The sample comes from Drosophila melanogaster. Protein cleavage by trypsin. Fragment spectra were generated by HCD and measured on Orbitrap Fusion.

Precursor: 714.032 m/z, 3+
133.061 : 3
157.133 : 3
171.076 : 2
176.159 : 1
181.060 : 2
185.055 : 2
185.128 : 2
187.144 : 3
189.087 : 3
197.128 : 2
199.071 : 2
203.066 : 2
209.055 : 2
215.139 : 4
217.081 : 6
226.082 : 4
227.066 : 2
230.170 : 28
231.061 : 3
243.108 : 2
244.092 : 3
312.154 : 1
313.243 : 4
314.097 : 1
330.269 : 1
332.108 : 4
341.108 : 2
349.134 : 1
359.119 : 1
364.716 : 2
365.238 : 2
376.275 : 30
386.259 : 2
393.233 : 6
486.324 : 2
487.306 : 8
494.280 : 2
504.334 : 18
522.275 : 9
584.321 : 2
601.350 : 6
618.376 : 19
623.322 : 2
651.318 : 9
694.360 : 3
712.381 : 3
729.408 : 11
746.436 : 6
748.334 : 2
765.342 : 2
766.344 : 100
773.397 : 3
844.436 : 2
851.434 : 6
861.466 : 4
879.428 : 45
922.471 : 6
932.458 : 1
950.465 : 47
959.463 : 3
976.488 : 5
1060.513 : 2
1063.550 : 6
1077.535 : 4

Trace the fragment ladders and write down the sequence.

Precursor at m/z 714.032 and 3+, hence neutral mass 2139.074 Da.

Start at 19.018 (water plus a proton) and follow the y series from the C-terminus:
y1 376.275: +357.257 = K(+229.16)
y2 504.334: +128.059 = Q
y3 618.376: +114.042 = N
y4 746.436: +128.060 = Q
y5 861.466: +115.030 = D
y6 976.488: +115.022 = D
y7 1077.535: +101.047 = T
Subtract the last y ion from the whole peptide (MH+): 1062.55 = a gap, not read here

Stepping through the b ions from the N-terminus, beginning from a proton (1.007):
b1 393.233: +392.226 = Y with the terminal +229.16
b2 522.275: +129.042 = E
b3 651.318: +129.043 = E
b4 766.344: +115.026 = D
b5 879.428: +113.084 = L/I
b6 950.465: +71.037 = A
b7 1063.550: +113.085 = L/I

With a calculated mass of 2139.074 Da, (+229.16)-YEEDLALTDDQNQK(+229.16) is the matched peptide. Note that the steps do not separate L from I.

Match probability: 0.99
Peak annotations: {"y1": 376.275, "y2": 504.334, "y3": 618.376, "y4": 746.436, "y5": 861.466, "y6": 976.488, "y7": 1077.535, "b1": 393.233, "b2": 522.275, "b3": 651.318, "b4": 766.344, "b5": 879.428, "b6": 950.465, "b7": 1063.550, "y2-H2O": 486.324, "y2-NH3": 487.306, "y3-NH3": 601.350, "y4-NH3": 729.408, "y5-NH3": 844.436, "y6-NH3": 959.463, "y7-NH3": 1060.513, "b4-H2O": 748.334, "b6-H2O": 932.458, "a1": 365.238, "a2": 494.280, "a3": 623.322, "a5": 851.434, "a6": 922.471, "LA-CO internal": 157.133, "LA internal": 185.128, "LT-CO internal": 187.144, "TD-CO internal": 189.087, "LT-H2O internal": 197.128, "TD-H2O internal": 199.071, "DD-CO internal": 203.066, "LT internal": 215.139, "TD internal": 217.081, "DD internal": 231.061, "QN internal": 243.108, "DQ internal": 244.092, "TDD-H2O internal": 314.097, "TDD internal": 332.108, "DDQ internal": 359.119, "intact tag": 230.170}